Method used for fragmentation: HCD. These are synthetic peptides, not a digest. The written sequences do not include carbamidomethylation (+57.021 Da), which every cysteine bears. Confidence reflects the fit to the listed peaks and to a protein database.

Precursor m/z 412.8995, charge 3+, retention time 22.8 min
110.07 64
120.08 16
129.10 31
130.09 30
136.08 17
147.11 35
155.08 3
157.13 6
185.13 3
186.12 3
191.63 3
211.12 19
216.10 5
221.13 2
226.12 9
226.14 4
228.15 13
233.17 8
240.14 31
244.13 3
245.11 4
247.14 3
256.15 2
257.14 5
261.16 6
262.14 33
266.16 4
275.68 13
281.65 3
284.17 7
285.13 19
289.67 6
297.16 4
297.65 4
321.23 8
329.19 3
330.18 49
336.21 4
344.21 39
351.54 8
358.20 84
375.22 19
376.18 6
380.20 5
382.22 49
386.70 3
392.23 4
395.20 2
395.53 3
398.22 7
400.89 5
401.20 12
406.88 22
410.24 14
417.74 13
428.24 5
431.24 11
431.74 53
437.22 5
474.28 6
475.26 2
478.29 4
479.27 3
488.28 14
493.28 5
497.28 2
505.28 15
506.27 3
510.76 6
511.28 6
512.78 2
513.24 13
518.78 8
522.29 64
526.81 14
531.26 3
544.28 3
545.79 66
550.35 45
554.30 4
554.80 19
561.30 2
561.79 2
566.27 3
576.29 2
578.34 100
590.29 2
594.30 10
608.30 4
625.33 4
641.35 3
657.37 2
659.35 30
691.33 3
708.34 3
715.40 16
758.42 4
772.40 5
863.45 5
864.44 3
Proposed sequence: ARPGPVHFIDK
Probability correct: 0.99
Formula: C57H89N17O14 | Observed mass: 1235.677 Da | Order not fixed by the main ion series: A1-R2, P3-G4
Matched peaks: 110.07 immonium H; 120.08 immonium F; 129.10 y1-H2O; 130.09 y1-NH3; 147.11 y1; 155.08 int PG; 211.12 b2-NH3; 228.15 b2; 233.17 int FI-CO; 240.14 b5++; 244.13 y2-H2O; 245.11 y2-NH3; 257.14 int HF-CO; 261.16 int FI; 262.14 y2; 285.13 int HF; 289.67 b6++; 330.18 y5++; 358.20 b7++; 375.22 y3; 382.22 b4; 398.22 int HFI; 428.24 y7++; 431.74 b8++; 479.27 b5; 488.28 b9++; 505.28 y9++; 513.24 int HFID; 522.29 y4; 545.79 b10++; 550.35 a6; 578.34 b6; 641.35 y5-H2O; 659.35 y5; 715.40 b7; 758.42 y6